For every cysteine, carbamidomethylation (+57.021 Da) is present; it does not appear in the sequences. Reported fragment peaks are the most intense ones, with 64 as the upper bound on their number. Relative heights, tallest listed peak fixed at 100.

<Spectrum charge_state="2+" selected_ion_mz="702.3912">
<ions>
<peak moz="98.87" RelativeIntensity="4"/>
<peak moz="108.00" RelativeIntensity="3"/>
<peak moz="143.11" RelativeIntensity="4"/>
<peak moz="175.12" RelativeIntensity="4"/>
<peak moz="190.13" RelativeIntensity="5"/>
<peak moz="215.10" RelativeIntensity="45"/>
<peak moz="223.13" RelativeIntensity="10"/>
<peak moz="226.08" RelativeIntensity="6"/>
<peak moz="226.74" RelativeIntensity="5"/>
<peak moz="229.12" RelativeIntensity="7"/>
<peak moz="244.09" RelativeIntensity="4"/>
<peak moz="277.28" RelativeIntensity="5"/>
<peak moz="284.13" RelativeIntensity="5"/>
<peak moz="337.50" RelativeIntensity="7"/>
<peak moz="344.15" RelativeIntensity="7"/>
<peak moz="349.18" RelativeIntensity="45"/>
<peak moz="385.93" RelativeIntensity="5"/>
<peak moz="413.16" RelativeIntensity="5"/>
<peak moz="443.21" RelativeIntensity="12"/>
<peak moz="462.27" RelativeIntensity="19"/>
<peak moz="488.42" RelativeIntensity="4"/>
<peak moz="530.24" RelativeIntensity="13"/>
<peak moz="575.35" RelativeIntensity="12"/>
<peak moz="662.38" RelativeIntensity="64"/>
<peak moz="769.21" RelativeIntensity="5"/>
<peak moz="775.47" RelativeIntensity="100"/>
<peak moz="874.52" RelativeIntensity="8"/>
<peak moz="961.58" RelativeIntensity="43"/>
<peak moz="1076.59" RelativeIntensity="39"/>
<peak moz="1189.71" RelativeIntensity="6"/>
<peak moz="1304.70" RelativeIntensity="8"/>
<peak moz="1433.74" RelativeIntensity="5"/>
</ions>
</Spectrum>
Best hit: VDLDSVLSLISSR - 99%
Mass error: +0.8 ppm
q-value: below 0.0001
Protein: Uncharacterized protein (NVIE_019170, A0A060HLS8)
Location: 95-107
Measured neutral mass: 1402.768 Da
Fragment matches: {"y1": 175.12, "y3": 349.18, "y4": 462.27, "y5": 575.35, "y6": 662.38, "y7": 775.47, "y10": 1076.59, "y12": 1304.70, "b2": 215.10, "b4": 443.21, "b5": 530.24, "DL internal": 229.12, "DLD internal": 344.15}

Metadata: Source species: Nitrososphaera viennensis EN76. Conditions of this sample: strain: EN76; material: cells; treatment: copper limitation (TETA chelator); time: 13 days; extract: TRIzol protein extract. Digest: trypsin. The instrument used was Q Exactive Plus. Fragment peaks have been charge-reduced to 1+ wherever their charge could be determined.